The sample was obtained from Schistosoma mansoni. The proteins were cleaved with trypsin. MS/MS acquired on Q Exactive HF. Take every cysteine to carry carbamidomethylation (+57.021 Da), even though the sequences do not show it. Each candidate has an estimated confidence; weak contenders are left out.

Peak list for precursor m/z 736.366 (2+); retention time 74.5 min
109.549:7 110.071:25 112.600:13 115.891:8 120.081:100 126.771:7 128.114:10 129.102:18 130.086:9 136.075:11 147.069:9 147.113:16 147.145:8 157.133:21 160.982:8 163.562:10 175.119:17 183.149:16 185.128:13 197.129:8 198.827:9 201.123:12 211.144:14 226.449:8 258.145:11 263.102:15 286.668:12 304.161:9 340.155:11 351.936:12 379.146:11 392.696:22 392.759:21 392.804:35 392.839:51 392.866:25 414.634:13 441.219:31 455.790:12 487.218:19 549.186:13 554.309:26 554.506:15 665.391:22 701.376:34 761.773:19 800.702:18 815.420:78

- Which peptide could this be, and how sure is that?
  {"(-17.03)-QLFDAVNFIHER": "confident"}

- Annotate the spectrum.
  175.119 = y1, 304.161 = y2, 441.219 = y3, 554.309 = y4, 701.376 = y5, 815.420 = y6, 487.218 = b4, 197.129 = a2, 110.071 = Imm-H, 120.081 = Imm-F